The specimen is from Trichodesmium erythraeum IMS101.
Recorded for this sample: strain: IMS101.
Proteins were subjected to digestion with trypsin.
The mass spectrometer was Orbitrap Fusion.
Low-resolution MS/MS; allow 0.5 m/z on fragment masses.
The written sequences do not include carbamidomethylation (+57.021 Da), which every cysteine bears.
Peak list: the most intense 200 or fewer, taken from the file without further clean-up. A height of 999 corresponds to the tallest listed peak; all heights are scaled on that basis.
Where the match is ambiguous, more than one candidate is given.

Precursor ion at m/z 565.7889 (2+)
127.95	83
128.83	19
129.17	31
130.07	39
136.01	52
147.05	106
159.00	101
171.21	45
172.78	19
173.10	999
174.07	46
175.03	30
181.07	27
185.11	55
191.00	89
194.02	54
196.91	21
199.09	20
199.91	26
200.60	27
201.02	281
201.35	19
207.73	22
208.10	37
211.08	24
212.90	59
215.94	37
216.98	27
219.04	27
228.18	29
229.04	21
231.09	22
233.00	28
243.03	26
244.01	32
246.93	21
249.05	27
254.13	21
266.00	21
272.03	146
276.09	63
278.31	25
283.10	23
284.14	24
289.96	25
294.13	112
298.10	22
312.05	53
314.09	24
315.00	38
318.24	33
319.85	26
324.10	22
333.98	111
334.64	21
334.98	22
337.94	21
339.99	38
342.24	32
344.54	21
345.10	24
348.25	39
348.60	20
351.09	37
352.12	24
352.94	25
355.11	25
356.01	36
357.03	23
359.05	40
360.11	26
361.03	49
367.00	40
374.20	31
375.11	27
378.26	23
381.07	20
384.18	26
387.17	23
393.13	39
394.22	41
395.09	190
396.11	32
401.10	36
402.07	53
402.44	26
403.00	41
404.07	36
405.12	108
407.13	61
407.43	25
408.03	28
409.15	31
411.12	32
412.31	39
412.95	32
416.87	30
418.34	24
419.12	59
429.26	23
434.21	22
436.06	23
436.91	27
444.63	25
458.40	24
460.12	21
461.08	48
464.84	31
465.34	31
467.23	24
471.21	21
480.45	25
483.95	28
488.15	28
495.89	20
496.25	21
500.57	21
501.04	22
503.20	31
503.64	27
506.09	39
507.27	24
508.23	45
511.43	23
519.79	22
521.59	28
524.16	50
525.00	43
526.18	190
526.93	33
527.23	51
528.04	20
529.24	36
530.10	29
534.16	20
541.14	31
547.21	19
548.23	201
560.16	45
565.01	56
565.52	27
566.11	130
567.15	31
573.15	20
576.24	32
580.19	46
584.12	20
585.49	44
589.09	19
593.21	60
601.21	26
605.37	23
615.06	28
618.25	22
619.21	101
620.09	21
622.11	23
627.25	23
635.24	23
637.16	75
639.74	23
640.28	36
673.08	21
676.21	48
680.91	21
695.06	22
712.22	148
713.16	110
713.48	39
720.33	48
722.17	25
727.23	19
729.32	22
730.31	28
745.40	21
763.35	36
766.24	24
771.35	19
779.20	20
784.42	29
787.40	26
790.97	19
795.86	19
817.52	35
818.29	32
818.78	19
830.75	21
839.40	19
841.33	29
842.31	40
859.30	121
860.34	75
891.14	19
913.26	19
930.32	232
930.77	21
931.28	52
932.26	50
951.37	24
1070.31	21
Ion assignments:
147.05	y1 +K
294.13	y2 +F
395.09	y3 +T
526.18	y4 +M
712.22	y5 +W
859.30	y6 +F
930.32	y7 +A
201.02	b2 +SL
272.03	b3 +A
419.12	b4 +F
841.33	y6-18
401.10	b4-18
173.10	a2
159.00	Imm-W
396.11	y3 iso1
860.34	y6 iso1
Peptide call: SLAFWMTFK, confident, 99%
Modifications: none
Elemental formula: C56H79N11O12S
Mass error: +0.2 ppm
Explained intensity: 31%
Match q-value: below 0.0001
From protein: Glutamate dehydrogenase (Tery_4311, Q10WR8)
Position in protein: 84-92
Organism: Trichodesmium erythraeum
Order taken from the database: S1-L2